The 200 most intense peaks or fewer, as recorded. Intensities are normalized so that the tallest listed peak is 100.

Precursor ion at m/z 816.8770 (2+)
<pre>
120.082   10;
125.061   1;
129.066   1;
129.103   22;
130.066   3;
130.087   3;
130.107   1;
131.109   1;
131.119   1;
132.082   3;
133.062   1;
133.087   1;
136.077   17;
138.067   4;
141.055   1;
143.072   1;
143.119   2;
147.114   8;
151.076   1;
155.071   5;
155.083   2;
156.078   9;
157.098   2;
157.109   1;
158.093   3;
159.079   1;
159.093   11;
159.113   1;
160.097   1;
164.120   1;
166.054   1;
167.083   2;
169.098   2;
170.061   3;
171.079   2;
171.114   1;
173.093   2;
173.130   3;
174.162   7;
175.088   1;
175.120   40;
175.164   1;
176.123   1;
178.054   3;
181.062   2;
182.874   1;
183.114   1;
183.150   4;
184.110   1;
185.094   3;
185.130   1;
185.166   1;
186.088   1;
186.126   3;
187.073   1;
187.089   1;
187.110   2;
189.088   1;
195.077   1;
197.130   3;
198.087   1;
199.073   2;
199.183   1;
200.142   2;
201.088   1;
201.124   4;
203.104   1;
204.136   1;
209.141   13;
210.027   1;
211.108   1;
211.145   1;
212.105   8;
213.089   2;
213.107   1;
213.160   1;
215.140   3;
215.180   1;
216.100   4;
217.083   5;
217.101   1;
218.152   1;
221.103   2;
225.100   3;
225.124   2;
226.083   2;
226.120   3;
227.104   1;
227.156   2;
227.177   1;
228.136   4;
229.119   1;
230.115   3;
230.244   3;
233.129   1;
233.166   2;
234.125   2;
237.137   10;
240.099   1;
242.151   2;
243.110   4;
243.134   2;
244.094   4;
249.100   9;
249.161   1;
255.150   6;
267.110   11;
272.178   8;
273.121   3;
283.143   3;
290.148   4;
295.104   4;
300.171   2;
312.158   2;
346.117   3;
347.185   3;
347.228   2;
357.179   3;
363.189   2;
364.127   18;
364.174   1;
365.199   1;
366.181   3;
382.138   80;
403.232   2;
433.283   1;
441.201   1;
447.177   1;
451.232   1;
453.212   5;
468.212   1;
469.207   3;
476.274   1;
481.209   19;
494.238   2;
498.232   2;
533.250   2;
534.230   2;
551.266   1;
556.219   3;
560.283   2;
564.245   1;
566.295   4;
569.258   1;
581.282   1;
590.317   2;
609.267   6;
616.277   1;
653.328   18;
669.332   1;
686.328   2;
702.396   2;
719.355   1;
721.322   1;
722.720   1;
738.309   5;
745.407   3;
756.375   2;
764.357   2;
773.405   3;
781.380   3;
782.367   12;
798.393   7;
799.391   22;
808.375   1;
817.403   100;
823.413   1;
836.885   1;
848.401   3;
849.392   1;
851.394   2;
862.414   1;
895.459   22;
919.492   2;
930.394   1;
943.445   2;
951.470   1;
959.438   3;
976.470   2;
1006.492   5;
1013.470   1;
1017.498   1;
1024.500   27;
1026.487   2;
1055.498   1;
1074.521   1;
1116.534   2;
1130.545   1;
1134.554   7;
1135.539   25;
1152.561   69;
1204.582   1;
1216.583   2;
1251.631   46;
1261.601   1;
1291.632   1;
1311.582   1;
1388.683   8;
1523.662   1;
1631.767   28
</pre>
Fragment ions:
175.12 → y1 +R
290.15 → y2 +D
403.23 → y3 +I
566.30 → y4 +Y
653.33 → y5 +S
782.37 → y6 +E
895.46 → y7 +L
1024.50 → y8 +E
1152.56 → y9 +Q
1251.63 → y10 +V
1388.68 → y11 +H
382.14 → b3 +DEH
481.21 → b4 +V
609.27 → b5 +Q
738.31 → b6 +E
851.39 → b7 +L
157.11 → y1-H2O
158.09 → y1-NH3
273.12 → y2-NH3
764.36 → y6-H2O
1006.49 → y8-H2O
1134.55 → y9-H2O
1135.54 → y9-NH3
686.33 → y11-NH3++
364.13 → b3-H2O
217.08 → a2
453.21 → a4
808.38 → p-NH3++
200.14 → internal VQ-CO
201.12 → internal ID-CO
209.14 → internal HV-CO
215.14 → internal EL-CO
225.12 → internal EL-H2O
228.14 → internal VQ
229.12 → internal ID
237.14 → internal HV
243.13 → internal EL
249.10 → internal EH-H2O
267.11 → internal EH
357.18 → internal VQE
366.18 → internal EHV
494.24 → internal EHVQ
136.08 → immonium Y
176.12 → y1 iso1
Proposed peptides: {"DEHVQELESYIDR": "confident"}
PTMs: none | Calculated monoisotopic mass: 1631.7427 Da | Matched intensity: 52% | Backbone bonds with an ion: 11 of 12

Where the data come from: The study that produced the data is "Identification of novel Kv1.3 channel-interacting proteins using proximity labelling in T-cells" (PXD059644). The specimen is from Homo sapiens. The sample: strain: Jurkat clone E6-1; material: cells; medium: RPMI-1640 with 10% FBS. The proteins were cleaved with trypsin. Measured on Q Exactive. Multiply charged fragments may be listed at their singly charged m/z, since the data were charge-deconvoluted.